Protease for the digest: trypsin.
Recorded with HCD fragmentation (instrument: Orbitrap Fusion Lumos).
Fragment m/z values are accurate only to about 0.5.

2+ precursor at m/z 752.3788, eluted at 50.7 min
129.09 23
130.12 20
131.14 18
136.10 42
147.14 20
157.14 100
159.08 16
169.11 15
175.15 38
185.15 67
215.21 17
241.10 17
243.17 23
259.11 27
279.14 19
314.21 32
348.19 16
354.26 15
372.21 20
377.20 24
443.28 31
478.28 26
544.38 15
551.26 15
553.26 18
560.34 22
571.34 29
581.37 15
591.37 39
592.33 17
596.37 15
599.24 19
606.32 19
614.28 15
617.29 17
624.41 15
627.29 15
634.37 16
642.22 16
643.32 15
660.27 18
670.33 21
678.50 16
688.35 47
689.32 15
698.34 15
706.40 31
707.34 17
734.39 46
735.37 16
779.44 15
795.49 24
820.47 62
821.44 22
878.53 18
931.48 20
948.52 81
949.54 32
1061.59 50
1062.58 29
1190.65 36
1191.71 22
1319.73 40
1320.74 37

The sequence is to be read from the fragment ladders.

Precursor at m/z 752.3788 and 2+, hence neutral mass 1502.743 Da.

Start at 19.018 (water plus a proton) and follow the y series from the C-terminus:
y1 175.15: +156.13 = R
y3 377.20: +202.05 = a gap consistent with A + M, or D + S, or T + T
y4 478.28: +101.08 = T
y5 591.37: +113.09 = L/I
y6 706.40: +115.03 = D
y7 820.47: +114.07 = N
y8 948.52: +128.05 = K/Q
y9 1061.59: +113.07 = L/I
y10 1190.65: +129.06 = E
y11 1319.73: +129.08 = E
Going from the last y ion to the whole peptide (MH+): 184.02 = a gap consistent with A + L/I, or P + S

The b-ion series, read from the N-terminus, with a start of 1.007 (one proton):
b2 185.15: +184.14 = a gap consistent with A + L/I, or P + S
b3 314.21: +129.06 = E
b4 443.28: +129.07 = E

Sequence with mass gaps: <184.14>EEL(K/Q)NDLT<202.05>R. L = Leu or Ile.

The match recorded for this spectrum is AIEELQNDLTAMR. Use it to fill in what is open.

The gap of 184.14 is AI, calculated 184.121.
The gap of 202.05 is AM, calculated 202.078.
Total: 1502.740 Da calculated, 1502.743 Da from the precursor.

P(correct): 99%
Peaks accounted for:
157.14 a2
175.15 y1
185.15 b2
314.21 b3
377.20 y3
443.28 b4
478.28 y4
591.37 y5
592.33 y5 13C
660.27 y11^2
706.40 y6
707.34 y6 13C
820.47 y7
821.44 y7 13C
931.48 y8-NH3
948.52 y8
949.54 y8 13C
1061.59 y9
1062.58 y9 13C
1190.65 y10
1191.71 y10 13C
1319.73 y11
1320.74 y11 13C